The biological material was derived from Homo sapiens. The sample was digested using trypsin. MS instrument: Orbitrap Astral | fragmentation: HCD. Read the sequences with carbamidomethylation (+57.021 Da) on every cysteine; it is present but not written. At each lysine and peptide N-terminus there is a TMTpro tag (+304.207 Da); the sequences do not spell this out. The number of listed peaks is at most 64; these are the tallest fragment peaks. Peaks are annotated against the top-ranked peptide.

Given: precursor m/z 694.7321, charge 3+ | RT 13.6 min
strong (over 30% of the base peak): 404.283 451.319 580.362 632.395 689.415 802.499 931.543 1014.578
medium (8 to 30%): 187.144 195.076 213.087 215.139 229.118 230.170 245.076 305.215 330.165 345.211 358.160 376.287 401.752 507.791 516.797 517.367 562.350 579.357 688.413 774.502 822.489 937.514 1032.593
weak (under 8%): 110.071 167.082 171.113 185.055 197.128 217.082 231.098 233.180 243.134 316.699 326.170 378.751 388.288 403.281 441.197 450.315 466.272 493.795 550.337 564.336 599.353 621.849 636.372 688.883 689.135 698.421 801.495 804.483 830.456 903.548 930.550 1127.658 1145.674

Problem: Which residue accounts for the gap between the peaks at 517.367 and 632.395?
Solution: Observed 115.028, residue mass 115.027, matched to aspartate (D).

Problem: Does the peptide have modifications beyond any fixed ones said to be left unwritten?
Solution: None to report.

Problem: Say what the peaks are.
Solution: 451.319: y1 +K, 580.362: y2 +E, 822.489: y4 +EL, 937.514: y5 +D, 404.283: b1 +V, 517.367: b2 +I, 632.395: b3 +D, 689.415: b4 +G, 802.499: b5 +L, 931.543: b6 +E, 1032.593: b7 +T, 1145.674: b8 +L, 562.350: y2-H2O, 804.483: y4-H2O, 516.797: y6-H2O^2, 688.883: y9-NH3^2, 1014.578: b7-H2O, 1127.658: b8-H2O, 376.287: a1, 774.502: a5, 903.548: a6, 171.113: internal GL, 187.144: internal TL-CO, 197.128: internal TL-H2O, 213.087: internal ET-H2O, 215.139: internal TL, 217.082: internal DE-CO, 229.118: internal ID, 231.098: internal ET, 243.134: internal LE, 245.076: internal DE, 330.165: internal TLD, 358.160: internal LDE, 305.215: intact tag

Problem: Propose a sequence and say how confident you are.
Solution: VIDGLETLDELEK, probability 99%

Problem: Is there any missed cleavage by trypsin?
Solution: Count: 0.

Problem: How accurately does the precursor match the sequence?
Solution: By calculation the m/z is 694.7324, which means an error of -0.4 ppm.

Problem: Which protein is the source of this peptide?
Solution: Peptidyl-prolyl cis-trans isomerase-like 3 (PPIL3, Q9H2H8), residues 121 to 133.